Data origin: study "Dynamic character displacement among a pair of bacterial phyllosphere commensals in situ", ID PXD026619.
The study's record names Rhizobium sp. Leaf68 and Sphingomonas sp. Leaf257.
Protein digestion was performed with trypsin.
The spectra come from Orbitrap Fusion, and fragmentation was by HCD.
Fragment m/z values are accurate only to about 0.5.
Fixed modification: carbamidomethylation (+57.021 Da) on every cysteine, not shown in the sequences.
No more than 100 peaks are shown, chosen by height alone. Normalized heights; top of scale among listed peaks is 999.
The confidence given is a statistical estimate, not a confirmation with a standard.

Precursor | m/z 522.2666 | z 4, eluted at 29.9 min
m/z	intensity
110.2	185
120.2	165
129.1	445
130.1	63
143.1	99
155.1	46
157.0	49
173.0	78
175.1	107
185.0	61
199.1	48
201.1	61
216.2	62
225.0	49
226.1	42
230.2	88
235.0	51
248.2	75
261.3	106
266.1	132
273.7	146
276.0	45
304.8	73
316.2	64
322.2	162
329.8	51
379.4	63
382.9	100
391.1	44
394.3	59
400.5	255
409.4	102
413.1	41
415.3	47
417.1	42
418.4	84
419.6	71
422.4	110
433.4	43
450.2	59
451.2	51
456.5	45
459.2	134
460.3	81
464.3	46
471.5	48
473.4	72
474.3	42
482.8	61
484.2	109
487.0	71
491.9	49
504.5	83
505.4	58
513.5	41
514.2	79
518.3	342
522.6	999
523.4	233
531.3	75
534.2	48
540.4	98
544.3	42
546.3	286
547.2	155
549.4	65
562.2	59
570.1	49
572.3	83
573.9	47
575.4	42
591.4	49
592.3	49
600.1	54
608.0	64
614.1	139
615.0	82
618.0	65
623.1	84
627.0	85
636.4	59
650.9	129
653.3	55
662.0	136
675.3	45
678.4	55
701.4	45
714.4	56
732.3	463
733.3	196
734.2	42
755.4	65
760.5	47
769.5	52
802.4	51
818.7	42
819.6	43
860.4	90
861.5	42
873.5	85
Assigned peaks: 175.1 y1, 322.2 y2, 459.2 y3, 546.3 y4, 273.7 y4++, 675.3 y5, 732.3 y6, 860.4 y7, 662.0 y11++, 769.5 y13++, 266.1 b2, 450.2 b4, 549.4 b5, 636.4 b6, 382.9 b7++, 482.8 b9++, 540.4 b10++, 614.1 b11++, 248.2 b2-H2O, 110.2 imm. H, 120.2 imm. F, 733.3 y6 isotope, 861.5 y7 isotope
Proposed peptides: {"HKLAVSKAEDFQGESHFR": "99%"}
PTMs: none | Chemical formula: C92H140N28O28 | Calculated mass: 2085.0392 Da | Mass error: -0.9 ppm | Bond coverage: 14 of 17 | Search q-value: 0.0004 | Measured neutral mass: 2085.037 Da